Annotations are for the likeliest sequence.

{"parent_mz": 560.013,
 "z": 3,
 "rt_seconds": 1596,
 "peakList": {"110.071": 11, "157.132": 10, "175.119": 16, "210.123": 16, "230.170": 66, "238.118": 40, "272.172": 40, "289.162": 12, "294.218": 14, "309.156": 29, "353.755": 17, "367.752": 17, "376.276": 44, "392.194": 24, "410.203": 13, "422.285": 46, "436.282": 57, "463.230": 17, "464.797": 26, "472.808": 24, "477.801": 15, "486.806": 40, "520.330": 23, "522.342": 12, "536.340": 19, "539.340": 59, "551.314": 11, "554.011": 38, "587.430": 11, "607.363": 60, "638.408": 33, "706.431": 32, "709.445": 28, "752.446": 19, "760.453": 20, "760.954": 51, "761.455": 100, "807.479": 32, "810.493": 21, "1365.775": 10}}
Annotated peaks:
376.276 y1
520.330 y3
607.363 y4
706.431 y5
807.479 y6
587.430 b1
294.218 b1²⁺
367.752 b2²⁺
436.282 b3²⁺
486.806 b4²⁺
536.340 b5²⁺
477.801 b4-H2O²⁺
554.011 prec-H2O³⁺
110.071 Imm-H
230.170 intact tag
First choice: [+229.1629]-K[+229.1629]FHTVSGSK[+229.1629] [99%]
Modifications: a TMT 6/10/11-plex tag on the N-terminus, a TMT 6/10/11-plex tag on K1 and a TMT 6/10/11-plex tag on K9 | Chemical formula: C68[13C]12H131N16[15N]3O19 | Calculated monoisotopic mass: 1677.0182 Da | Share of listed intensity explained: 41% | Observed mass: 1677.017 Da | Order not fixed by the main ion series: G7-S8

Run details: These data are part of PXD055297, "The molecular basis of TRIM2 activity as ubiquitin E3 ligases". Organisms in this study: Homo sapiens and Mus musculus. Lysis, reduction/alkylation, SP3 trypsin digestion, TMT isobaric labelling, pooling, offline high pH reversed-phase fractionation; nanoLC C18 with DDA on Orbitrap Fusion Lumos, positive mode. Sample details: method: TMT isobaric labelling, high pH reversed-phase fractionation, nanoLC-MS/MS DDA; fraction: fraction 7. Digestion was done with trypsin. These are HCD spectra.